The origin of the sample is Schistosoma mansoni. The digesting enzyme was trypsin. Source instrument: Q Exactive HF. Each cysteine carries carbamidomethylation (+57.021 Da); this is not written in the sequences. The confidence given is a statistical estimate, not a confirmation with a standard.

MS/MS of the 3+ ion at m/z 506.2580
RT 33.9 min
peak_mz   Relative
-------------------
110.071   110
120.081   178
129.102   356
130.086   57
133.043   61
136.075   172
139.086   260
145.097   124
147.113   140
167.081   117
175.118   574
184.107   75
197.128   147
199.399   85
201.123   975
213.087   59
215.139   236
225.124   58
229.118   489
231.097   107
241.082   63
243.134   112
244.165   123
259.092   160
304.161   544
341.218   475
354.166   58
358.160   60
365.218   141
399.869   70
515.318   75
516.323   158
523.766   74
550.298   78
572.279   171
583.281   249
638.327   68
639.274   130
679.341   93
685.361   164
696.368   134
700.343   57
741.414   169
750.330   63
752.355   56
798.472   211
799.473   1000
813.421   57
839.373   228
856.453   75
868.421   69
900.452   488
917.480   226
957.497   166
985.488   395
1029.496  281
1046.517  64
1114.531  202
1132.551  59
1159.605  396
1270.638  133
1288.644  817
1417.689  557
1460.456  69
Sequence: VEELESQLREER
Confidence: 0.99
Elemental formula: C62H105N19O25
Error: -0.5 ppm
Bonds covered: 7 of 11
Protein: Leucine-rich repeat flightless-interacting protein 2 (A0A5K4F4D7)
Measured neutral mass: 1515.752 Da
Residues the ladder does not order: S6-E10
Ions assigned: 175.118 is y1+, 201.123 is a2+, 215.139 is int(EL-CO), 225.124 is int(EL-H2O), 229.118 is b2+, 231.097 is int(EE-CO), 241.082 is int(EE-H2O), 243.134 is int(EL), 259.092 is int(EE), 304.161 is y2+, 358.160 is b3+, 523.766 is y8++, 572.279 is y4-NH3+, 685.361 is y5-NH3+, 700.343 is y11-H2O++, 813.421 is y6-NH3+, 900.452 is y7-NH3+, 917.480 is y7+, 1029.496 is y8-NH3+, 1046.517 is y8+, 1159.605 is y9+, 1270.638 is y10-H2O+, 1288.644 is y10+, 1417.689 is y11+